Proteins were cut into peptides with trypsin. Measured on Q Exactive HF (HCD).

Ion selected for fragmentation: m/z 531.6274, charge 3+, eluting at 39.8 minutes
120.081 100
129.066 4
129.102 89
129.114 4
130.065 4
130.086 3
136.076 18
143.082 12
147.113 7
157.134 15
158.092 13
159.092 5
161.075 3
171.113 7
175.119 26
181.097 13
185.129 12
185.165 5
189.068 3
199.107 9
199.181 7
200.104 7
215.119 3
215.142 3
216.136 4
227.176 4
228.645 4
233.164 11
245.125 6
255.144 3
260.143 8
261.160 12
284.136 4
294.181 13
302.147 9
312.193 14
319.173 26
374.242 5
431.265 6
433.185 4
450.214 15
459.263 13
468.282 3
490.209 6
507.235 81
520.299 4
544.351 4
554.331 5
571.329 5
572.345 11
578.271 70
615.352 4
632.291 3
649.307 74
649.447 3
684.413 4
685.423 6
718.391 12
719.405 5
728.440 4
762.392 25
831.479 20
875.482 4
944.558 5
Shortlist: {"MKPTLFLLAAGMGSR": "confident"}
Calculated monoisotopic mass: 1591.8578 Da; Matched intensity: 78%; Cleavages seen: 10 of 14; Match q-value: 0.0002; Precursor neutral mass: 1591.860 Da; Residues whose order the peaks leave open: M1-K2, P3-L5, G13-S14
Matched peaks: 120.081 imm(F), 129.066 internal-AG, 129.114 imm(R), 143.082 internal-AA, 157.134 internal-LA-CO, 158.092 y1-NH3, 161.075 internal-GM-CO, 171.113 internal-PT-CO, 175.119 y1, 181.097 internal-PT-H2O, 185.129 internal-LA, 189.068 internal-GM, 199.107 internal-PT, 199.181 internal-LL-CO, 200.104 internal-AAG, 227.176 internal-LL, 233.164 internal-LF-CO, 245.125 y2-NH3, 260.143 b2, 261.160 internal-LF, 294.181 internal-PTL-H2O, 302.147 y3-NH3, 312.193 internal-PTL, 319.173 y3, 374.242 internal-LFL, 433.185 y4-NH3, 450.214 y4, 459.263 internal-PTLF, 490.209 y5-NH3, 507.235 y5, 571.329 b5, 572.345 internal-PTLFL, 578.271 y6, 649.307 y7, 685.423 internal-PTLFLL, 718.391 b6, 762.392 y8, 831.479 b7, 875.482 y9, 944.558 b8